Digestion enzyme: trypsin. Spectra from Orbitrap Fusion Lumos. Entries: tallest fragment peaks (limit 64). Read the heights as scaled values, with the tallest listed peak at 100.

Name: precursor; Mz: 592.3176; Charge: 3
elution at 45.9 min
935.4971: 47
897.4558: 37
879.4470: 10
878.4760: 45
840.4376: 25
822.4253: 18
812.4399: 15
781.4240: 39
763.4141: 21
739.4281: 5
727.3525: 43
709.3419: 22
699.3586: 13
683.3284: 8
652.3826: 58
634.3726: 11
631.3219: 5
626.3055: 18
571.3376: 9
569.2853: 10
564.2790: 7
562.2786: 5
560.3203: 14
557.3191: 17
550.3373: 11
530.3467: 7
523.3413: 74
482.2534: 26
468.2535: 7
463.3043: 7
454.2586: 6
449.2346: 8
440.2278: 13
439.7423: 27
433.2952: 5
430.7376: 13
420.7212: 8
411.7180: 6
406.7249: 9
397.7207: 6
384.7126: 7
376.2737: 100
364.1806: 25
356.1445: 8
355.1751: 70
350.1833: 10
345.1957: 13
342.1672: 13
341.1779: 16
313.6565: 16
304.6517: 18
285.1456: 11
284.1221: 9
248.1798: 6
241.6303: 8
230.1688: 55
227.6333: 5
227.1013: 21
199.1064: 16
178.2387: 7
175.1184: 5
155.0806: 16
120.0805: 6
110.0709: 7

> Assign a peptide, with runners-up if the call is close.
[+229.1629]-DHSGTLGPEEFK[+229.1629] (firm, 99%)

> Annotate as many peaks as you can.
376.27 y1, 523.34 y2, 652.38 y3, 781.42 y4, 878.48 y5, 439.74 y5^2+, 935.50 y6, 468.25 y6^2+, 345.20 b1, 482.25 b2, 241.63 b2^2+, 569.29 b3, 285.15 b3^2+, 626.31 b4, 313.66 b4^2+, 727.35 b5, 364.18 b5^2+, 840.44 b6, 420.72 b6^2+, 897.46 b7, 449.23 b7^2+, 562.28 b9^2+, 634.37 y3-18, 763.41 y4-18, 430.74 y5-18^2+, 304.65 b4-18^2+, 709.34 b5-18, 355.18 b5-18^2+, 822.43 b6-18, 411.72 b6-18^2+, 879.45 b7-18, 440.23 b7-18^2+, 454.26 a2, 699.36 a5, 812.44 a6, 155.08 int(GP), 199.11 int(PE-28), 227.10 int(PE), 284.12 int(GPE), 356.14 int(PEE), 110.07 H immonium, 120.08 F immonium, 230.17 whole tag

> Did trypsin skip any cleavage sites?
No, none.

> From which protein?
Actinin alpha 1 (ACTN1, A0ABI8ADT8), residues 770 to 781.

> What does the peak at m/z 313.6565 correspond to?
The m/z 313.6565 peak is b4^2+, meaning the first 4 residues (DHSG), charge 2+.